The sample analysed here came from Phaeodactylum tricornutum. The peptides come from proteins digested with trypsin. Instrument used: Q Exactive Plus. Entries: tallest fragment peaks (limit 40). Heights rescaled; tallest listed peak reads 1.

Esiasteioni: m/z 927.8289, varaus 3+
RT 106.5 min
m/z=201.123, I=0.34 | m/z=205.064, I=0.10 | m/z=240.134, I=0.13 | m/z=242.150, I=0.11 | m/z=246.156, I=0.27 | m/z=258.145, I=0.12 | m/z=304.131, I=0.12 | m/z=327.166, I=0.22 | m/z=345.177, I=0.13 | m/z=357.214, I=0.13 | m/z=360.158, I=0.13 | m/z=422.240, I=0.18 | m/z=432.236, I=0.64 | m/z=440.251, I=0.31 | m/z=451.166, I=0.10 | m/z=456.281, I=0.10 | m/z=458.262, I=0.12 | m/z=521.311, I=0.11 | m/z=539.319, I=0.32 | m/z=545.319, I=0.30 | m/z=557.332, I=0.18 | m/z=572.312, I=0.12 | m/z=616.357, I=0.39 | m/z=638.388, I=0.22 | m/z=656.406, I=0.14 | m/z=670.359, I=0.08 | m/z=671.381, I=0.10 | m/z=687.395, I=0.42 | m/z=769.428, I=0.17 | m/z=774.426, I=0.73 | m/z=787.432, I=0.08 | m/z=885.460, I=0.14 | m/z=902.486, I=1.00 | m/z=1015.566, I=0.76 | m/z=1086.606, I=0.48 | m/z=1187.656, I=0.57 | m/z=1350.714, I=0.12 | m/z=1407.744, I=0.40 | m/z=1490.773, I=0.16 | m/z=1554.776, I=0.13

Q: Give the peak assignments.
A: y2 +AR 246.156 | y3 +W 432.236 | y4 +I 545.319 | y5 +A 616.357 | y6 +A 687.395 | y7 +S 774.426 | y8 +Q 902.486 | y10 +AI 1086.606 | y11 +T 1187.656 | y12 +Y 1350.714 | y13 +G 1407.744 | y14 +M(+15.99) 1554.776 | b2 +TV 201.123 | b3 +G 258.145 | b4 +S 345.177 | b5 +I 458.262 | b6 +V 557.332 | b8 +VM 787.432 | y8-NH3 885.460 | y14-CH4SO 1490.773 | b3-H2O 240.134 | b4-H2O 327.166 | b5-H2O 440.251 | b6-H2O 539.319 | b7-H2O 638.388 | b8-H2O 769.428 | int. M(+15.99)G 205.064 | int. IQ 242.150 | int. VM(+15.99)G 304.131 | int. VGSI 357.214 | int. MID 360.158

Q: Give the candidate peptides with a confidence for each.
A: TVGSIVVMIDLVM(+15.99)GYTAIQSAAIWAR (0.99)

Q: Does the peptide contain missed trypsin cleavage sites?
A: Zero missed sites.

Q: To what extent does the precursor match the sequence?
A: The mass error is +1.6 ppm, as the calculated m/z is 927.8274.